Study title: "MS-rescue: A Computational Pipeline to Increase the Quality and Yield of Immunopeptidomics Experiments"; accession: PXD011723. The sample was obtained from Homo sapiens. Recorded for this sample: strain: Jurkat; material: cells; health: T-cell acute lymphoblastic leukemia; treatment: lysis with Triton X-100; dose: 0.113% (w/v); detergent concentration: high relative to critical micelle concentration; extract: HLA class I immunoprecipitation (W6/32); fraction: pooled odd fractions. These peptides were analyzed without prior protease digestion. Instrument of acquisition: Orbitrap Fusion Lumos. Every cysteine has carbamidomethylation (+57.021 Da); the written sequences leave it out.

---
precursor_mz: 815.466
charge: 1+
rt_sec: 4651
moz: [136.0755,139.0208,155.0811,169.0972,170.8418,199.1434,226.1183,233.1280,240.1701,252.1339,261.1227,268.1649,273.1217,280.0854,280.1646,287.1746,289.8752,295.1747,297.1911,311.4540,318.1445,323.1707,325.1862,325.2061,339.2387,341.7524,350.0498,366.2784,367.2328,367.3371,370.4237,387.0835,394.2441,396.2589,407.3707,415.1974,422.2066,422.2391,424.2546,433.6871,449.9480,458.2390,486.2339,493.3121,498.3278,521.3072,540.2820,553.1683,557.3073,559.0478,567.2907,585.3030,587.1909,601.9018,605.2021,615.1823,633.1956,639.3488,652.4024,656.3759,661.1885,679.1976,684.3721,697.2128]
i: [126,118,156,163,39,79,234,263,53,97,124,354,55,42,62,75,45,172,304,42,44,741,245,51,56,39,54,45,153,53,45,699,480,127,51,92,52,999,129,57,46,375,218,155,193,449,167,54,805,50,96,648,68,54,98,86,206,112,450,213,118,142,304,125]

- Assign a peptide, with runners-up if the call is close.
  YPGPAVVL 99%

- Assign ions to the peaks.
  136.0755 is immonium Y, 226.1183 is int GPA, 233.1280 is a2, 252.1339 is int PGP, 261.1227 is b2, 268.1649 is int PAV, 318.1445 is b3, 323.1707 is int PGPA, 325.1862 is int GPAV, 367.2328 is int PAVV, 415.1974 is b4, 422.2391 is int PGPAV, 458.2390 is a5, 486.2339 is b5, 498.3278 is y5, 521.3072 is int PGPAVV, 557.3073 is a6, 567.2907 is b6-H2O, 585.3030 is b6, 652.4024 is y7, 656.3759 is a7, 684.3721 is b7